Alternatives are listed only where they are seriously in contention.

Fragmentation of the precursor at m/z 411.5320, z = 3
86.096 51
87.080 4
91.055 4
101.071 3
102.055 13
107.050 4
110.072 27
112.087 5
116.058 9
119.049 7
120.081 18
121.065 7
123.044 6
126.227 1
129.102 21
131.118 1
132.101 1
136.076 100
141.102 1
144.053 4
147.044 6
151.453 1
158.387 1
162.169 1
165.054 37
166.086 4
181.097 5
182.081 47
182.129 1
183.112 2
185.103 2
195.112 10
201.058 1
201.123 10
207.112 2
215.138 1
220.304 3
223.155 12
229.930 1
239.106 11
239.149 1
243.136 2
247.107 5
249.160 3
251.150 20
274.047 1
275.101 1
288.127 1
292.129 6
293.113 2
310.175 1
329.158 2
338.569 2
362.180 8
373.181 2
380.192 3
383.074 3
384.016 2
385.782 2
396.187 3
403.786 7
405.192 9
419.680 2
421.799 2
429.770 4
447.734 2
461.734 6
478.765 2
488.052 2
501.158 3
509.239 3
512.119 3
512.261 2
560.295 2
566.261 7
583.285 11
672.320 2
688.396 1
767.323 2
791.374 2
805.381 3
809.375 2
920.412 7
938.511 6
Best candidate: HLEEGKDLEY (confident)
Modified residues: none; Formula: C54H81N13O20; Calculated monoisotopic mass: 1231.5721 Da; Mass error: +1.7 ppm; Explained intensity: 52%; Organism: Homo sapiens; Order taken from the database: H1-L2, K6-D7
Matched peaks: 86.096: immonium L/I, 102.055: immonium E, 110.072: immonium H, 136.076: immonium Y, 182.081: y1, 215.138: int(LE-CO), 223.155: a2, 243.136: int(LE), 251.150: b2, 293.113: y2-H2O, 362.180: b3-H2O, 380.192: b3, 396.187: b7-H2O++, 405.192: b7++, 461.734: b8++, 509.239: b4, 566.261: b5, 791.374: b7-H2O, 809.375: b7

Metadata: Species sampled: Homo sapiens. Sample conditions: extract: MHC class I immunoprecipitated peptides. No protease was added before measurement. Spectra were acquired on orbitrap.